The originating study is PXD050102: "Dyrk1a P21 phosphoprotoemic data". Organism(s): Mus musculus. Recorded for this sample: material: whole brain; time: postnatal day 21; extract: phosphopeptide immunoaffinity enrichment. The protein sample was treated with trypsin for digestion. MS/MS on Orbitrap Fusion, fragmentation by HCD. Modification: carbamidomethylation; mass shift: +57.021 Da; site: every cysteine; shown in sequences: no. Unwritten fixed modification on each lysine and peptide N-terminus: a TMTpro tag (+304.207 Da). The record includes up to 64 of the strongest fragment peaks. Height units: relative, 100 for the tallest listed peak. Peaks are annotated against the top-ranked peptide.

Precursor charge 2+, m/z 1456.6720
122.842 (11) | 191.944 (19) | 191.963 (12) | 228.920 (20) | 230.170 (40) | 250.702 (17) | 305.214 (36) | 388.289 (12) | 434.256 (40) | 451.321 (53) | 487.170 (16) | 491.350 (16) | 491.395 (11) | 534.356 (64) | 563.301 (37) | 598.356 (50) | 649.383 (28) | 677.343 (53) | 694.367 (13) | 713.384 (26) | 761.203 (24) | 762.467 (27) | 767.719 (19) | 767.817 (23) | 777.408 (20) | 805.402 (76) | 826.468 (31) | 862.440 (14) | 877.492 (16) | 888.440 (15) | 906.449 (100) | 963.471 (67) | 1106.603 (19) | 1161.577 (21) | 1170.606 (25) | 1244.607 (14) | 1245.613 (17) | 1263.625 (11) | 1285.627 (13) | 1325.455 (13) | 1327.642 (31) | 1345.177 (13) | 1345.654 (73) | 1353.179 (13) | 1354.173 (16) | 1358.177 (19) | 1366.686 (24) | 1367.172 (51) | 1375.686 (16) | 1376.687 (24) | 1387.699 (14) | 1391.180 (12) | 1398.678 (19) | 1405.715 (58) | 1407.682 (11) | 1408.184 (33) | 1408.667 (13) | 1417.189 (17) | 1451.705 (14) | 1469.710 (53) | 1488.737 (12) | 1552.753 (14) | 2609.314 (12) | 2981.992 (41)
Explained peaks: 451.32 [y1]; 598.36 [y2]; 713.38 [y3]; 826.47 [y4]; 1170.61 [y7]; 1285.63 [y8]; 1469.71 [y10]; 434.26 [b1]; 563.30 [b2]; 677.34 [b3]; 805.40 [b4]; 906.45 [b5]; 963.47 [b6]; 1161.58 [b8]; 534.36 [y2-CH4SO]; 649.38 [y3-CH4SO]; 762.47 [y4-CH4SO]; 877.49 [y5-CH4SO]; 1106.60 [y7-CH4SO]; 1405.72 [y10-CH4SO]; 1451.71 [y10-H2O]; 1552.75 [y11-H3PO4]; 888.44 [b5-H2O]; 1244.61 [b9-H2O]; 1345.65 [b10-H3PO4]; 777.41 [a4]; 1407.68 [p-H3PO4^2]; 305.21 [cleaved tag]; 1245.61 [b9-H2O iso1]; 1408.18 [p-H3PO4^2 iso1]
Proposed sequence: EENQTGPTTT(ph)PSDTQDLDM(ox)K - probable
PTMs: phosphorylation on T10 and oxidation on M19
Formula: C104[13C]14H193N26[15N]4O50PS
Monoisotopic mass: 2911.3291 Da
Mass error: +0.1 ppm
Explained intensity: 63%
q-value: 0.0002
Measured neutral mass: 2911.329 Da
Residues the ladder does not order: P7-T8, T9-T10, P11-S12, T14-D16